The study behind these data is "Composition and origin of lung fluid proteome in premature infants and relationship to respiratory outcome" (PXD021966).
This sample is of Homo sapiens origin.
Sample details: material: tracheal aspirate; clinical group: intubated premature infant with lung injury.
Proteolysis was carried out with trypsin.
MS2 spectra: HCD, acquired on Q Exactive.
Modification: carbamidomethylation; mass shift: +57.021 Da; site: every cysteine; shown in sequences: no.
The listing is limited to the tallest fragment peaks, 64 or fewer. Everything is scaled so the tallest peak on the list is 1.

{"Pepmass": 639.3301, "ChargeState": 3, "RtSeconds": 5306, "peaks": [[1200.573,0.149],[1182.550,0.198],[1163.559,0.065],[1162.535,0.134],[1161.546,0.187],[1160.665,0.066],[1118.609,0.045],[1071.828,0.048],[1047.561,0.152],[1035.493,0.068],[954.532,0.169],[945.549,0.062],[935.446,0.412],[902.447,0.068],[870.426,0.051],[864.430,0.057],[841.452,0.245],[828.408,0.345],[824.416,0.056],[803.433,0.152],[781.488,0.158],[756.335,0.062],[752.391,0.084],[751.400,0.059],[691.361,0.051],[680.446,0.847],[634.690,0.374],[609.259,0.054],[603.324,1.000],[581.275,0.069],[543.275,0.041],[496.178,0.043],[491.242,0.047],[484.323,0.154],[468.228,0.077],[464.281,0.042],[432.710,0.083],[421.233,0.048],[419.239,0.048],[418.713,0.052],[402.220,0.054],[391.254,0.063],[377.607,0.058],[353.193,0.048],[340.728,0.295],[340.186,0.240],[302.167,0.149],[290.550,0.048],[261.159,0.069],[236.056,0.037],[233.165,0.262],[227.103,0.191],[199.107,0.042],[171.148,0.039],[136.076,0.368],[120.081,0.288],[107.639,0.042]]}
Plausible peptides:
#1 LFDGDAHLLMSIPSPFR 0.90
Mods: none | Error: +1.2 ppm | Intensity explained: 36% | Backbone bonds with an ion: 7 of 16 | Organism: Homo sapiens | Specificity: one end was not made by the enzyme
Ions assigned: immonium F = 120.081 | a(2) = 233.165 | b(2) = 261.159 | y(5)^2 = 302.167 | y(7)^2 = 402.220 | y(3) = 419.239 | y(5) = 603.324 | b(7) = 756.335 | y(7) = 803.433 | y(15)^2 = 828.408 | y(9) = 1047.561 | y(10) = 1160.665 | b(11)-H2O = 1182.550 | b(11) = 1200.573